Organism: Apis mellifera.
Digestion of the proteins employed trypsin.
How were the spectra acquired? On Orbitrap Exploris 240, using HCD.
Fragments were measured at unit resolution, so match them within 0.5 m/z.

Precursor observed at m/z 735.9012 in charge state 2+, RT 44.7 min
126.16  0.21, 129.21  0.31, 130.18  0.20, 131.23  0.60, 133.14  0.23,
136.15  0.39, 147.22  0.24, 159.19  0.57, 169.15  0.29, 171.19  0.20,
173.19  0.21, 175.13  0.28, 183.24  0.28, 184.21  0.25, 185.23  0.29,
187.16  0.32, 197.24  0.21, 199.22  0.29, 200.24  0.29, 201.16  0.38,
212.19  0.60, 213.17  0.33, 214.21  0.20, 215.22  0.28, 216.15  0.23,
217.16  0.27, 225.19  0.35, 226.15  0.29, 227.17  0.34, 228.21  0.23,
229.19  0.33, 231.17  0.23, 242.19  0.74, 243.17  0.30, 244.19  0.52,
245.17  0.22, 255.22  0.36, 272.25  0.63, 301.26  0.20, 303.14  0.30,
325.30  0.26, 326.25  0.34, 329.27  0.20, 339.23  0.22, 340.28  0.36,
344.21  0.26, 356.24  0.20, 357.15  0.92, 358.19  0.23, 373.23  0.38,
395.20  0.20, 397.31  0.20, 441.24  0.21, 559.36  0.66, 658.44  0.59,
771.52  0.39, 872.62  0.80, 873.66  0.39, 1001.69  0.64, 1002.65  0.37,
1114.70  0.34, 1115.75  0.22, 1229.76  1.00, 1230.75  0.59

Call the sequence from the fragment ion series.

Precursor m/z 735.9012 at 2+ works out to 1469.788 Da neutral mass.

Reading the y ions from the C-terminus, with water plus a proton (19.018) as the start:
y1 175.13: +156.11 = R
y2 272.25: +97.12 = P
y3 373.23: +100.98 = T
y4 559.36: +186.13 = W
y5 658.44: +99.08 = V
y6 771.52: +113.08 = L/I
y7 872.62: +101.10 = T
y8 1001.69: +129.07 = E
y9 1114.70: +113.01 = L/I
y10 1229.76: +115.06 = D
From: last y ion; to: whole peptide (MH+); difference: 241.04 = a gap (could be K/Q + L/I, in either order)

b ions: N-terminus first, starting mass one proton (1.007):
b2 242.19: +241.18 = a gap (could be K/Q + L/I, in either order)
b3 357.15: +114.96 = D

What the steps support is [241.18 Da]DLETLVWTPR; they leave the rest open. Read L as L or I.

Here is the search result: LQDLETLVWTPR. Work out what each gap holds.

LQ weighs 241.143, for the gap of 241.18.
Peptide mass: 1469.788 Da (calculated).

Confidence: high, 99%
What each peak is:
1229.76: y10
357.15: b3
872.62: y7
242.19: b2
559.36: y4
1001.69: y8
272.25: y2
658.44: y5
1230.75: y10 isotope
159.19: imm(W)
771.52: y6
873.66: y7 isotope
373.23: y3
1002.65: y8 isotope
340.28: b3-NH3
225.19: b2-NH3
1114.70: y9
175.13: y1
358.19: b3 isotope
339.23: b3-H2O
1115.75: y9 isotope
356.24: y3-NH3
329.27: a3